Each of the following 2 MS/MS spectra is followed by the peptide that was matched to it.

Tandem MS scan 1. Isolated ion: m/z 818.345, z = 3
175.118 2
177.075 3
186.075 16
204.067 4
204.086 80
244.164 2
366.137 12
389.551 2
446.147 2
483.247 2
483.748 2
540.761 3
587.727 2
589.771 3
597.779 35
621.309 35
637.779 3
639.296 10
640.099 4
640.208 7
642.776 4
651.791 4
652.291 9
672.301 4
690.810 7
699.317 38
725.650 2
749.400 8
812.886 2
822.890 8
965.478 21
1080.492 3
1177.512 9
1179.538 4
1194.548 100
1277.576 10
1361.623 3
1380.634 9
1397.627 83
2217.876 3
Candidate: N[Glycan:HexNAc3Hex4]DSEKPWYR with an M+1 precursor
Confidence: high, 90%
Taxon: Mytilus edulis
Annotated peaks:
* 175.118 = y_1
* 186.075 = ox HexNAc-H2O
* 204.086 = ox HexNAc
* 366.137 = ox HexHexNAc
* 446.147 = b_4
* 483.247 = y_7^2+
* 483.748 = y_7^2+ isotope
* 540.761 = y_8^2+
* 597.779 = Y0^2+
* 621.309 = y_4
* 699.317 = Y1^2+
* 749.400 = y_5
* 965.478 = y_7
* 1080.492 = y_8
* 1194.548 = Y0
* 1397.627 = Y1

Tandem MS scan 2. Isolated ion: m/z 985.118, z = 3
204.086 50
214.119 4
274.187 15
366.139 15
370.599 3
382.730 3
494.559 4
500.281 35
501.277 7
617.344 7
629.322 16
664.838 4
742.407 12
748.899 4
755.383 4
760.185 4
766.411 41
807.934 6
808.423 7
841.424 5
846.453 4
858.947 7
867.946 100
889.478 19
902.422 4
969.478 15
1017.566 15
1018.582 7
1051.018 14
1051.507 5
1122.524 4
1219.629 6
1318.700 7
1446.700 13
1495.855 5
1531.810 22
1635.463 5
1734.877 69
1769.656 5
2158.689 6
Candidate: VN[Glycan:HexNAc3Hex5]VSDKFIEPEVR with an M+2 precursor
Confidence: high, 90%
Taxon: Mytilus edulis
Annotated peaks:
* 204.086 = ox HexNAc
* 214.119 = b_2
* 274.187 = y_2
* 366.139 = ox HexHexNAc
* 500.281 = y_4
* 629.322 = y_5
* 742.407 = y_6
* 766.411 = Y0^2+
* 867.946 = Y1^2+
* 889.478 = y_7
* 969.478 = Y2^2+
* 1017.566 = y_8
* 1219.629 = y_10
* 1318.700 = y_11
* 1531.810 = Y0
* 1734.877 = Y1

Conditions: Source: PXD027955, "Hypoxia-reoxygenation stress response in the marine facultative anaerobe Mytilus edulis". Origin (species): Mytilus edulis. Protease used: trypsin. The instrument was Q Exactive.